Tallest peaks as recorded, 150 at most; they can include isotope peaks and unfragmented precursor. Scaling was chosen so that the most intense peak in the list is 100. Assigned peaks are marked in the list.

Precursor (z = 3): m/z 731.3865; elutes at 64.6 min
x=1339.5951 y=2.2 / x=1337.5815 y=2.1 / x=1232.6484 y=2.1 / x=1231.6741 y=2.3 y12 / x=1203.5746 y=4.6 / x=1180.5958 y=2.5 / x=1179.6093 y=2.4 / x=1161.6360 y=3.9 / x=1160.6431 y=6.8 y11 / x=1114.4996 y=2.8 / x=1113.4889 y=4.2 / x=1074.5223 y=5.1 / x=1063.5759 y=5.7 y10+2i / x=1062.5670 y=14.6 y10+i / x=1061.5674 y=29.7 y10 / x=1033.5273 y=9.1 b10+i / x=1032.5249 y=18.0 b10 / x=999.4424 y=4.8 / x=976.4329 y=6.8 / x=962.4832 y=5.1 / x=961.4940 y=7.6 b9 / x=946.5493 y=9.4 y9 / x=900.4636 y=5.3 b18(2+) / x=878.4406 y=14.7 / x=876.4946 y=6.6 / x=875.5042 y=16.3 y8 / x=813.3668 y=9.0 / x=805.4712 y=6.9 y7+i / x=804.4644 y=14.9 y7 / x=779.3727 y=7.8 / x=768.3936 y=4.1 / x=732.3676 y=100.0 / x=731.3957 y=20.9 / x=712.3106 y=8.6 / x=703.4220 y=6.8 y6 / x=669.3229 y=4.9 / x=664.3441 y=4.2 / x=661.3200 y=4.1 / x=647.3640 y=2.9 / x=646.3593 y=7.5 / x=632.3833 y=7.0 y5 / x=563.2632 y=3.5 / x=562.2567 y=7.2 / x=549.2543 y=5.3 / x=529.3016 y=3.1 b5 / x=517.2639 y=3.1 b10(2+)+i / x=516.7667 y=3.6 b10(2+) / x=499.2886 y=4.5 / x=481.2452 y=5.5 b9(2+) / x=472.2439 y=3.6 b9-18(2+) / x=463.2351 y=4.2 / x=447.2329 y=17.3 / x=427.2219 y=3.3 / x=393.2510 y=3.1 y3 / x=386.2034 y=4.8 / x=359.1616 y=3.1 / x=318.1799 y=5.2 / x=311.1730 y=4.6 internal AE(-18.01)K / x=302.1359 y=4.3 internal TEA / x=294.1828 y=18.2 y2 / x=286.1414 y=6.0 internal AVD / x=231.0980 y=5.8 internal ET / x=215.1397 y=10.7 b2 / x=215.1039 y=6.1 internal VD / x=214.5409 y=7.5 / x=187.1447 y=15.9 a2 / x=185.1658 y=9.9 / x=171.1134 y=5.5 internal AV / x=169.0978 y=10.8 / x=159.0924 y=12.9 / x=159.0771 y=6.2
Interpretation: TLKGETTTEAVDAATAE(-18.01)KVFK (moderate, 75%)
Neutral mass: 2191.138 Da

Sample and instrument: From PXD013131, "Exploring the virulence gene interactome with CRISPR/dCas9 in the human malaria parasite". The analysed material came from Plasmodium falciparum 3D7. Sample details: strain: 3D7. Proteins were digested with trypsin. Instrument: Q Exactive HF-X (fragmentation by HCD).